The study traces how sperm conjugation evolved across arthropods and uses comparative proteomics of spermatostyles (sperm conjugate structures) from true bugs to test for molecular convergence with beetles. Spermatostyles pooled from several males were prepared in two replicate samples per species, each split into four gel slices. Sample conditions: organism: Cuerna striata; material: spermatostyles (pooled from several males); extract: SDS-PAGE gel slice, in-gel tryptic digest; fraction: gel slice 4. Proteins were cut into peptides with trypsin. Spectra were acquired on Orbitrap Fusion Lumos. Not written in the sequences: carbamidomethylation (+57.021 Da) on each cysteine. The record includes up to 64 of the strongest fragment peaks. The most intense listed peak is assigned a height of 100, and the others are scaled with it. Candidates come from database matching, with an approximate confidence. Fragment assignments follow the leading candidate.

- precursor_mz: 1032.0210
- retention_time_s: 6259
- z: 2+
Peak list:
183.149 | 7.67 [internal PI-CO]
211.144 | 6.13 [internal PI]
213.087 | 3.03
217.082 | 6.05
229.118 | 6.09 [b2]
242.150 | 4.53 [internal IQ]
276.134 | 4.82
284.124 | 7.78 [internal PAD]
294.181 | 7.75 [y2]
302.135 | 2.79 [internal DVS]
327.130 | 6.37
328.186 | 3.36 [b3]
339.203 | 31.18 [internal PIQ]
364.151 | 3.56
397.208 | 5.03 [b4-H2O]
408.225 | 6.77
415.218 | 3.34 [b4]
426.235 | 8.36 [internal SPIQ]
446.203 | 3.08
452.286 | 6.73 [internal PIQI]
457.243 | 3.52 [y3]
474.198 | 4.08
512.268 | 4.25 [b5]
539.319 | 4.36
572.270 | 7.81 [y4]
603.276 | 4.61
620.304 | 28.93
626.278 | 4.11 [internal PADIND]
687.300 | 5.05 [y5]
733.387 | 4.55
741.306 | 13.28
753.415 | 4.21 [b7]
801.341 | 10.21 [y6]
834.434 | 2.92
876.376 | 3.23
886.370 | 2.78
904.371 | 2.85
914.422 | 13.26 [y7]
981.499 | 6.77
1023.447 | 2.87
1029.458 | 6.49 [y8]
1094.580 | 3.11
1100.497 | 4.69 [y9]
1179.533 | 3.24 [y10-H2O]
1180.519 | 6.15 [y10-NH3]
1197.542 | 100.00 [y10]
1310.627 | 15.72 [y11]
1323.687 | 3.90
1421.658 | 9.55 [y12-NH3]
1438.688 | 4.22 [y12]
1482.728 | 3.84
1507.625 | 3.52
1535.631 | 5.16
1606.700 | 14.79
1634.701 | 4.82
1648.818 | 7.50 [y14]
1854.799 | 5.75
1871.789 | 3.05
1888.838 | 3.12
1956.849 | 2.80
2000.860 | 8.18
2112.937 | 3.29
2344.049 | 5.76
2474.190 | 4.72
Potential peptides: {"IDVSPIQIPADINDDYFK": "confident, 99%"}
Precursor mass error: +0.8 ppm
Explained intensity: 62%
Bond coverage: 15 of 17
From protein: 60S ribosomal protein L6 (g.17673, A0A1B6G4Q2)
Residues whose order the peaks leave open: I1-D2, F17-K18